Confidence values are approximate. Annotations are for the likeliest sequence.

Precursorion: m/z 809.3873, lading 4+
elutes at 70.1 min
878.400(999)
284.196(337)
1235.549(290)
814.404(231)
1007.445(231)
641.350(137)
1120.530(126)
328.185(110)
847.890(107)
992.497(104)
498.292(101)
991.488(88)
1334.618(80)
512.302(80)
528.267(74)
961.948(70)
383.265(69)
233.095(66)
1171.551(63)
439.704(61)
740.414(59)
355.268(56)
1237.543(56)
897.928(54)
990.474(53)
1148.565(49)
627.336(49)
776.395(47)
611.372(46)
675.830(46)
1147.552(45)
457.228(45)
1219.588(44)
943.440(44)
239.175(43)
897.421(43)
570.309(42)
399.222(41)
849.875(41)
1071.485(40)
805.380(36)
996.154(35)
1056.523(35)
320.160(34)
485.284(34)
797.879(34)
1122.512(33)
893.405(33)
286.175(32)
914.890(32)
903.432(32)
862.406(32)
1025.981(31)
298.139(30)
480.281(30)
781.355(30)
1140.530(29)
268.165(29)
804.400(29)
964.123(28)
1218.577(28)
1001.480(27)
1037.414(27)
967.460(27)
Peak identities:
m/z 847.890: y13^2
m/z 961.948: y15^2
m/z 233.095: b2
m/z 1237.543: y9
m/z 897.928: y14^2 M+1
m/z 990.474: b17-H2O^2
m/z 675.830: y10^2
m/z 897.421: y14^2
m/z 1071.485: b9
m/z 1025.981: y16^2
m/z 1140.530: b19-H2O^2
m/z 1001.480: y24^3
Match: TMLITHMQDLQEVTQDLHYENFRSER (good)
Mods: none | Elemental formula: C138H216N40O46S2 | Mass error: -1.0 ppm | Explained intensity: 12% | Bonds covered: 8 of 25 | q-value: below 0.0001 | Protein: Septin-2 (SEPTIN2, Q15019) | Protein's organism: Homo sapiens | Measured neutral mass: 3233.520 Da

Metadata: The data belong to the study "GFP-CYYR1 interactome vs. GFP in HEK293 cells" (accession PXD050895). Species: Homo sapiens. Recorded for this sample: strain: HEK293; material: cell lysate; extract: GFP-Trap affinity pull-down. Cleaved with trypsin. Mass spectrometer: Q Exactive HF-X. Fragmentation method: HCD.